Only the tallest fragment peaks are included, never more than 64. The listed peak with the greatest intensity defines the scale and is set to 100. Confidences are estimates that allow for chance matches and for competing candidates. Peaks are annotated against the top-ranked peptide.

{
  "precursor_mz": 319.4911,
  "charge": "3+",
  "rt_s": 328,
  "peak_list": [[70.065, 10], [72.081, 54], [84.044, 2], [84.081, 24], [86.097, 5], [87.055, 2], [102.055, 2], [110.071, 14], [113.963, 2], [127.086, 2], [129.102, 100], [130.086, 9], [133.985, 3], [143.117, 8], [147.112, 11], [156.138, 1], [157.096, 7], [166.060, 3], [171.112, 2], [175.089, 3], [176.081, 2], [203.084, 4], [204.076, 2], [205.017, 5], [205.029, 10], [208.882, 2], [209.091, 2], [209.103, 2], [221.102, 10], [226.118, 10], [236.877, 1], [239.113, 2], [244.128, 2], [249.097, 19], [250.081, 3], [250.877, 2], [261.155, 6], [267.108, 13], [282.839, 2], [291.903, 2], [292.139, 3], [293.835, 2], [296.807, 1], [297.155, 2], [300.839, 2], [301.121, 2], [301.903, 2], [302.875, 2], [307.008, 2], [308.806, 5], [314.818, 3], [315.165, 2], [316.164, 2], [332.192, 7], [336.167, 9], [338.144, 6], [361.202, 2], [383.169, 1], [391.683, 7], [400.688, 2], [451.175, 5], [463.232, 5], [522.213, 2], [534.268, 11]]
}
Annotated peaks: y1 147.112, y2 261.155, y3 332.192, y4 463.232, y5 534.268, y6^2 336.167, y7^2 400.688, b2 157.096, y1-NH3 130.086, y2-NH3 244.128, y3-NH3 315.165, y7-H2O^2 391.683, a2 129.102, int(AM-CO) 175.089, int(AM) 203.084, int(HA) 209.103, int(EH-CO) 239.113, int(EH-H2O) 249.097, int(EH) 267.108, int(EHA) 338.144, Imm-V 72.081, Imm-E-H2O 84.044, Imm-K-NH3 84.081, Imm-N 87.055, Imm-E 102.055, Imm-H 110.071
ID: GVEHAMANK, probability 99%
Mods: none; Calculated mass: 955.4546 Da; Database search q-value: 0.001; Species: Mus musculus

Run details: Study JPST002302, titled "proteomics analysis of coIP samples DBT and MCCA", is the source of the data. Taxon: Mus musculus. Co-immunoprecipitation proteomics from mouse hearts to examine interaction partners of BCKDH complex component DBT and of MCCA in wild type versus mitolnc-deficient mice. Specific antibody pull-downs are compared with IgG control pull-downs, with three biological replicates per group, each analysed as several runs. The sample: treatment: anti-DBT antibody pull-down. The proteins had been digested by trypsin. Mass spectrometer Q Exactive, fragmentation HCD.